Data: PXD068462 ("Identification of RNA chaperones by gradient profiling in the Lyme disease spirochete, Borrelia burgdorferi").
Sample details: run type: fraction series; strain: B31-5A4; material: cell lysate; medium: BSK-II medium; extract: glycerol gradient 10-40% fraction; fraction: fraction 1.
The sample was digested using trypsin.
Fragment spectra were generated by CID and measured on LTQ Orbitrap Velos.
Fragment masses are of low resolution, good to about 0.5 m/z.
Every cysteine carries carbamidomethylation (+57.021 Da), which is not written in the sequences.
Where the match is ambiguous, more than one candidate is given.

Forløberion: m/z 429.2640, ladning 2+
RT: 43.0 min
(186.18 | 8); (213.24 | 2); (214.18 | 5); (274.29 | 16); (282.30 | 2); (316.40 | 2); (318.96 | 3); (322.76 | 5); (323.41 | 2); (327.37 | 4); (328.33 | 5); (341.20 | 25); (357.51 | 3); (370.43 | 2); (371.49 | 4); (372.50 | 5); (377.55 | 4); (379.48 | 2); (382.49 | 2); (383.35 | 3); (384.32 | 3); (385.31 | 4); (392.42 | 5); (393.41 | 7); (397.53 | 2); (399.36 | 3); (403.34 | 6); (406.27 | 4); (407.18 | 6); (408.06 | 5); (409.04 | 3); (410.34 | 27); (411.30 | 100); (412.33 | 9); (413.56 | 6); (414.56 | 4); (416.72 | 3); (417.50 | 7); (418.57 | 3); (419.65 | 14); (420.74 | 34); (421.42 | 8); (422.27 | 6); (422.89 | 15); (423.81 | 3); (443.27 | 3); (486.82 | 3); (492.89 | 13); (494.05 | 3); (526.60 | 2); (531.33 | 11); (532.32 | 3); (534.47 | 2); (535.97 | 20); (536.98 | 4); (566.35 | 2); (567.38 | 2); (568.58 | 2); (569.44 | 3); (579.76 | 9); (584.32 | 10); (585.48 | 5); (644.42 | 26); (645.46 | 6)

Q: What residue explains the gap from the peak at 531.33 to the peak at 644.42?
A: The separation is 113.09, consistent with leucine or isoleucine (L/I) at residue mass 113.08.

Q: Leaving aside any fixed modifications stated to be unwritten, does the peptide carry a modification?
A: No modification to report.

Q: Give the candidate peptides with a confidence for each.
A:
* NVIKEVR 95%

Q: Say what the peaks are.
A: y2 = 274.29, y4 = 531.33, y5 = 644.42, b2 = 214.18, b5 = 584.32, b5-H2O = 566.35, a2 = 186.18, parent-H2O 2+ = 420.74, y4 13C = 532.32, b5 13C = 585.48, y5 13C = 645.46

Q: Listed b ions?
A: b2 and b5.

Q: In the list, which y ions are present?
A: y2, y4 and y5.